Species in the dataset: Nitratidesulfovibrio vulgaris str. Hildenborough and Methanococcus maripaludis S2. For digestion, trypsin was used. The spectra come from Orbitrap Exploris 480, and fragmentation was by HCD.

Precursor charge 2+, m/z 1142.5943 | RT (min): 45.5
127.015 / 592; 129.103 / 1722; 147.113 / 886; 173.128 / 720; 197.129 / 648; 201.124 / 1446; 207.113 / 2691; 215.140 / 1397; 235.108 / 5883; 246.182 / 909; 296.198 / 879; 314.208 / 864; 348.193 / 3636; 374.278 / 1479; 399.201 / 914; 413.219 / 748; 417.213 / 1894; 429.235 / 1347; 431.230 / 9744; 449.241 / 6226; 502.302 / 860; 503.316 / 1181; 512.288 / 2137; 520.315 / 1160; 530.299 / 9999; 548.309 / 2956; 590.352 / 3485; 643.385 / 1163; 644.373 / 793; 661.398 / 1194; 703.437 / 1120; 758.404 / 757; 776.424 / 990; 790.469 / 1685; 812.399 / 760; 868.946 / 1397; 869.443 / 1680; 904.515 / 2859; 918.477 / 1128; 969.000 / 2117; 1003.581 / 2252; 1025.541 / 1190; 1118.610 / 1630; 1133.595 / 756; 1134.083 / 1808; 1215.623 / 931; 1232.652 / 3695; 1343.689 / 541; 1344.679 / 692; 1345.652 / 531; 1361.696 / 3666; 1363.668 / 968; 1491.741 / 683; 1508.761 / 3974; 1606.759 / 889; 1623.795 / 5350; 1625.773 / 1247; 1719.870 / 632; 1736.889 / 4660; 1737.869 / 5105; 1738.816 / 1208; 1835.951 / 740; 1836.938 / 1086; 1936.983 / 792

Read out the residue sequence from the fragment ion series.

Neutral mass 2283.174 Da (precursor m/z 1142.5943, 2+).

With water plus a proton (19.018) as the starting point, the y ladder from the C-terminus reads:
y1 147.113: +128.095 = K
y2 246.182: +99.069 = V
y3 374.278: +128.096 = K
y4 503.316: +129.038 = E
y5 590.352: +87.036 = S
y6 703.437: +113.085 = L/I
y7 790.469: +87.032 = S
y8 904.515: +114.046 = N
y9 1003.581: +99.066 = V
y10 1118.610: +115.029 = D
y11 1232.652: +114.042 = N
y12 1361.696: +129.044 = E
y13 1508.761: +147.065 = F
y14 1623.795: +115.034 = D
y15 1736.889: +113.094 = L/I
y16 1835.951: +99.062 = V
y17 1936.983: +101.032 = T
How far from the last y ion to MH+? 347.20 = an unread stretch

b series, N-terminal residue first, counted from a proton (1.007):
b2 235.108: +234.101 = a gap that fits A + Y, or F + S, or H + P (order open)
b3 348.193: +113.085 = L/I
b4 449.241: +101.048 = T
b5 548.309: +99.068 = V
b6 661.398: +113.089 = L/I
b7 776.424: +115.026 = D

Sequence with mass gaps: [234.101 Da]LTVLDFENDVNSLSEKVK. I and L are not distinguished.

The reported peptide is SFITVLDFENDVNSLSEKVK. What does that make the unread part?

The gap of 234.101 is SF, calculated 234.100.
Its calculated mass is 2283.163 Da, and the precursor gives 2283.174.

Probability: 99%
Fragment matches: 147.113 y1+, 246.182 y2+, 374.278 y3+, 503.316 y4+, 590.352 y5+, 703.437 y6+, 790.469 y7+, 904.515 y8+, 1003.581 y9+, 1118.610 y10+, 1232.652 y11+, 1361.696 y12+, 1508.761 y13+, 1623.795 y14+, 812.399 y14++, 1736.889 y15+, 868.946 y15++, 1835.951 y16+, 918.477 y16++, 1936.983 y17+, 969.000 y17++, 1025.541 y18++, 235.108 b2+, 348.193 b3+, 449.241 b4+, 548.309 b5+, 661.398 b6+, 776.424 b7+, 129.103 y1-H2O+, 1215.623 y11-NH3+, 1343.689 y12-H2O+, 1344.679 y12-NH3+, 1491.741 y13-NH3+, 1606.759 y14-NH3+, 431.230 b4-H2O+, 530.299 b5-H2O+, 643.385 b6-H2O+, 758.404 b7-H2O+, 207.113 a2+, 520.315 a5+, 1133.595 parent-H2O++, 1134.083 parent-NH3++, 173.128 int(TV-CO), 197.129 int(IT-H2O), 201.124 int(TV), 215.140 int(IT), 296.198 int(ITV-H2O), 314.208 int(ITV), 429.235 int(TVLD), 869.443 y15++ 13C, 1836.938 y16+ 13C